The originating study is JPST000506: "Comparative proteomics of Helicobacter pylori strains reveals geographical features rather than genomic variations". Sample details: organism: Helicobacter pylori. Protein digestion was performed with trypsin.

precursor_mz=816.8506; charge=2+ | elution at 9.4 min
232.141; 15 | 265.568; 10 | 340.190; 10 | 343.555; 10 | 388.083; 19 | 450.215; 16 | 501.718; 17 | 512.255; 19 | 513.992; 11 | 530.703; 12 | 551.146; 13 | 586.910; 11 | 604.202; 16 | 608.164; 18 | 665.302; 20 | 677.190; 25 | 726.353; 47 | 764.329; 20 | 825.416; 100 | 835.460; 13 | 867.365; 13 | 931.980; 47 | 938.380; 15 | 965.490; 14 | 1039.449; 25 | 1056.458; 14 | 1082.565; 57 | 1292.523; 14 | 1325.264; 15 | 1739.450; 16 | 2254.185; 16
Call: C(pyrocam)DEYGSIVVDFSMK 40%
Observed mass: 1631.687 Da
Annotated peaks: 825.42 is y7, 1082.57 is y10, 726.35 is y6, 677.19 is b6-H2O, 512.26 is y4, 388.08 is b3, 608.16 is b5, 551.15 is b4